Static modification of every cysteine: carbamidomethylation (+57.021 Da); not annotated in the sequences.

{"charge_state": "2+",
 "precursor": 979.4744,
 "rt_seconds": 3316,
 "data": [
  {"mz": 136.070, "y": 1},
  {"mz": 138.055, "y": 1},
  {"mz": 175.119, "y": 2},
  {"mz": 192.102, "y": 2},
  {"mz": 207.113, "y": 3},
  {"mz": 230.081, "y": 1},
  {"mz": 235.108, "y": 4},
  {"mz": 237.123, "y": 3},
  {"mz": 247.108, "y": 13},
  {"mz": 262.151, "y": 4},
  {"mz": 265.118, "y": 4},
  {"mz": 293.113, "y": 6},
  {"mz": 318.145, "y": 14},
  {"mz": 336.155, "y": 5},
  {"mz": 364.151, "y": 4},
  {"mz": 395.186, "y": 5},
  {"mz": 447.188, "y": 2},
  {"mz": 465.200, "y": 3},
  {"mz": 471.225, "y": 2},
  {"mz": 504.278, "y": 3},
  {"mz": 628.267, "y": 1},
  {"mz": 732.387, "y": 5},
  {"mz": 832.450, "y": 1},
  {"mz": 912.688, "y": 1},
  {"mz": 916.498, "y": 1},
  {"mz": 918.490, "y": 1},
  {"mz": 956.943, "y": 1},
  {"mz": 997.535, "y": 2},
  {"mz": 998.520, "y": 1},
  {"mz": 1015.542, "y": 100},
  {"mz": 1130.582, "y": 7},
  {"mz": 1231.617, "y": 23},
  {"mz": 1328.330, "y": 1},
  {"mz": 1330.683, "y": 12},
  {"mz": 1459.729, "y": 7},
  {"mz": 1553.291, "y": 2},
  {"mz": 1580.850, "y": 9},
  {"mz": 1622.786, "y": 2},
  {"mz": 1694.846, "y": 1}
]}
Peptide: YTAYEVTDPSVVELESR, near certain
Modifications: none
Chemical formula: C86H132N20O32
Share of listed intensity explained: 85%
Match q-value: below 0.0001
Order not fixed by the main ion series: Y1-T2, T7-D8, S10-V11, V12-E13, L14-E15
Labelled peaks:
mz,ion
175.12,y1+
207.11,internal AY-CO
235.11,internal AY
237.12,a2+
247.11,b2-H2O+
262.15,y2+
265.12,b2+
293.11,internal YE
318.15,b3-H2O+
336.16,b3+
364.15,internal AYE
465.20,internal TAYE
504.28,y4+
628.27,b5+
732.39,y6+
918.49,y8+
997.54,y9-H2O+
998.52,y9-NH3+
1015.54,y9+
1231.62,y11+
1330.68,y12+
1459.73,y13+
1622.79,y14+

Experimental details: Organism of origin: Schistosoma mansoni. Recorded for this sample: material: esophageal fragment; time: adult, 45 days after mouse infection. Proteins were proteolysed with trypsin.